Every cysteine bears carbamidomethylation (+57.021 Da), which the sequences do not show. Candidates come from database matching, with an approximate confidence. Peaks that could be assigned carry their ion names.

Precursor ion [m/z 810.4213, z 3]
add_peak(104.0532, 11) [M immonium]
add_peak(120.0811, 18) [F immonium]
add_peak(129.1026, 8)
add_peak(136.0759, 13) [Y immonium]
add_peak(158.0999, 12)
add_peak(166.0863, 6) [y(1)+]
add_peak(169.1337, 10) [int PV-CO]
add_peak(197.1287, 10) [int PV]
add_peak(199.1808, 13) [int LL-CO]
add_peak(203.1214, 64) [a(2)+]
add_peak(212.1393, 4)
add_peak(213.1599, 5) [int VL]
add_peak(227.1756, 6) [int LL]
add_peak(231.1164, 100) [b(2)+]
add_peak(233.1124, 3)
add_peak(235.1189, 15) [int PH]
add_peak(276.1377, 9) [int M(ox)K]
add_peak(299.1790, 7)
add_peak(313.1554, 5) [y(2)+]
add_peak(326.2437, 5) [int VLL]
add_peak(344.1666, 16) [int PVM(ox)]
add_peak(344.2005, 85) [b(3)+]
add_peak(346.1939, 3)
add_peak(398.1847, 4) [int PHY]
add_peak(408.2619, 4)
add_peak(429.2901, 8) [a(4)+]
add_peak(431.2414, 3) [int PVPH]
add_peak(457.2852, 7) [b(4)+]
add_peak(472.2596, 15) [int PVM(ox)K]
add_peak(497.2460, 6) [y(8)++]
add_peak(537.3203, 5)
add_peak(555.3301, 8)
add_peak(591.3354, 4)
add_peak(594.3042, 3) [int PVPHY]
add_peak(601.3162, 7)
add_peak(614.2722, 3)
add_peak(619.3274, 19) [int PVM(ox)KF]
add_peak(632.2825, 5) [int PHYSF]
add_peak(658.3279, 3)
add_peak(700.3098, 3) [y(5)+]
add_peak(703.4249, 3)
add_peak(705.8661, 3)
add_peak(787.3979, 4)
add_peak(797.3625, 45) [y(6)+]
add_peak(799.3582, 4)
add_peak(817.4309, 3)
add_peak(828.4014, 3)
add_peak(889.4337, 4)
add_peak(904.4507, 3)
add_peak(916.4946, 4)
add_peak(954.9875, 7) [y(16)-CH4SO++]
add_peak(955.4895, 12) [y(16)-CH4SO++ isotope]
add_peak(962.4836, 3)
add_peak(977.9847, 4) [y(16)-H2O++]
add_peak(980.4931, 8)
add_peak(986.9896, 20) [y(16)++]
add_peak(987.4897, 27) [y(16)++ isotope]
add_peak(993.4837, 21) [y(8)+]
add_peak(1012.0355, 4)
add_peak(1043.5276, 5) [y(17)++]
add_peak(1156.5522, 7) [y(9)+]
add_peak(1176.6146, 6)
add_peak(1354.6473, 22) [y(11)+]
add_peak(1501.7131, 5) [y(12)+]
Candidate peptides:
- MVLLPVM(ox)KFPTYPVPHYSFF [0.99]
Modifications: oxidation on M7 | Precursor mass error: +2.4 ppm | Explained intensity: 84% | Bonds covered: 11 of 19 | Species: Homo sapiens

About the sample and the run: The sample was prepared from Homo sapiens. Sample details: strain: K562; material: nuclear fraction; extract: total protein; method: nanoLC-MS/MS Q Exactive Plus, data-dependent. Fragmentation: HCD.